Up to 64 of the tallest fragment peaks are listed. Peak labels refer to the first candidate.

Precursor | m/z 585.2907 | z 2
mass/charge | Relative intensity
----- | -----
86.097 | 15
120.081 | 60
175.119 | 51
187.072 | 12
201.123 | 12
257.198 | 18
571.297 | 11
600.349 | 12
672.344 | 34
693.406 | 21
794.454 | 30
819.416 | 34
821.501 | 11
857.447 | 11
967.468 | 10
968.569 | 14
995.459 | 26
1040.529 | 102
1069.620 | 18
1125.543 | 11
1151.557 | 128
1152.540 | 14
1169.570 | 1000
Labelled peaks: 175.119 (y(1)), 1040.529 (y(8)), 187.072 (b(2)), 995.459 (b(8)), 571.297 (y(4)-17), 672.344 (y(5)-17), 819.416 (y(6)-17), 967.468 (a(8)), 1169.570 (p), 120.081 (immonium F)
Candidate sequences: {"EGFFTRQER": 0.90}
Modified residues: none
Calculated mass: 1168.5625 Da
Precursor mass error: +3.7 ppm
Intensity explained: 81%
Bond coverage: 3 of 8
Probably co-isolated: VTFKNYIKR, charge 2, m/z 584.85; its peaks: 201.123 (b(2)), 693.406 (y(5)), 821.501 (y(6)), 968.569 (y(7)), 1069.620 (y(8))

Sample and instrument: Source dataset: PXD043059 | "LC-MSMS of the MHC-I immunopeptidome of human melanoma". Organism of origin: Homo sapiens. Sample details: extract: MHC class I immunoprecipitated peptides. Peptides analyzed as is, no protease digest. The instrument was orbitrap.